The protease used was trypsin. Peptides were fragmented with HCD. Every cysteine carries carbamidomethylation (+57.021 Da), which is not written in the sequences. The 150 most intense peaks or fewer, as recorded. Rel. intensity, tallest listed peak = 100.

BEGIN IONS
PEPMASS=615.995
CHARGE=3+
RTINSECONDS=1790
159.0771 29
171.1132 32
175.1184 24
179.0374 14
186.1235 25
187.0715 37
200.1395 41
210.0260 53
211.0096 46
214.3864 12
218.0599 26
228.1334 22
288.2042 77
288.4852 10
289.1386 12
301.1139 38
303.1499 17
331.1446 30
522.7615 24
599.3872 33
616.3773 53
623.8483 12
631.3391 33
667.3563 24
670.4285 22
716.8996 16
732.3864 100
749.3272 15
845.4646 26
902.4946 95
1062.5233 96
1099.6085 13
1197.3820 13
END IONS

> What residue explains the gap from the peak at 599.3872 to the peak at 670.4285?
Spacing 71.0413 -> alanine (A), residue mass 71.0371.

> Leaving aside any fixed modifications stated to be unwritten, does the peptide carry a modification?
No, none.

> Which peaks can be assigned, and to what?
  301.1139 b3
  187.0715 b2
  599.3872 y5
  159.0771 a2
  667.3563 y12²⁺
  670.4285 y6
  716.8996 y13²⁺
  1099.6085 y10
  623.8483 y11²⁺

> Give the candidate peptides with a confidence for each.
GENIVSFTAEQAPINKK
Probability correct: 0.99

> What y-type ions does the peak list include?
y5, y6, y10, y11, y12 and y13.

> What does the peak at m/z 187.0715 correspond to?
Ion: b2. m/z: 187.0715. Corresponds to the first 2 residues (GE), charge 1+.

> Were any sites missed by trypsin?
The chain stayed uncut after K16, which makes 1.